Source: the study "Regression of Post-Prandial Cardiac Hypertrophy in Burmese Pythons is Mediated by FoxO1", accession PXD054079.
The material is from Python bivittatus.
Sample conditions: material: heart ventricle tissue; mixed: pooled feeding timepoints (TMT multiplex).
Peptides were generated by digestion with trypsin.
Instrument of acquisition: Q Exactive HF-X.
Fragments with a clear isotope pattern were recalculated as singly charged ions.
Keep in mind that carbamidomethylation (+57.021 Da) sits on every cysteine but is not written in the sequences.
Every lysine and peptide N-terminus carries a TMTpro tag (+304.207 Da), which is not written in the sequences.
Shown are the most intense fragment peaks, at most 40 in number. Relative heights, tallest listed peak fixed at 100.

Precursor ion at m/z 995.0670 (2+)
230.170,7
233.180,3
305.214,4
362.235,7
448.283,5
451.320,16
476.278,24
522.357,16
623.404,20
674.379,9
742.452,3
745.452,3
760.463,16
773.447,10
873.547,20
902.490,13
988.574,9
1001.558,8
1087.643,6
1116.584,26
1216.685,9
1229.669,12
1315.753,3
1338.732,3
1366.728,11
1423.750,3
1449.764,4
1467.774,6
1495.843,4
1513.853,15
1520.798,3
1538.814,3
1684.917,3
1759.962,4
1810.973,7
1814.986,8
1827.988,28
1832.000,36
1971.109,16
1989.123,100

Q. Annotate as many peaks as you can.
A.
y1 +K: 451.320
y2 +A: 522.357
y3 +T: 623.404
y4 +H: 760.463
y5 +L: 873.547
y6 +D: 988.574
y7 +V: 1087.643
y8 +E: 1216.685
y9 +V: 1315.753
y11 +PT: 1513.853
b1 +G: 362.235
b2 +N: 476.278
b4 +PT: 674.379
b5 +V: 773.447
b6 +E: 902.490
b7 +V: 1001.558
b8 +D: 1116.584
b9 +L: 1229.669
b10 +H: 1366.728
b11 +T: 1467.774
b12 +A: 1538.814
y4-H2O: 742.452
y11-H2O: 1495.843
b11-H2O: 1449.764
b12-H2O: 1520.798
a2: 448.283
a5: 745.452
a10: 1338.732
parent: 1989.123
tag ion: 305.214

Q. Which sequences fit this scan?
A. GNPTVEVDLHTAK
Estimated probability: 0.99

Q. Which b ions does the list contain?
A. b1, b2, b4, b5, b6, b7, b8, b9, b10, b11 and b12.

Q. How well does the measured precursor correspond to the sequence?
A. A theoretical m/z of 995.0667 puts the error at +0.3 ppm.

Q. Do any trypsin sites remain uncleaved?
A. The peptide contains none.

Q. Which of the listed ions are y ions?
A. y1, y2, y3, y4, y5, y6, y7, y8, y9 and y11.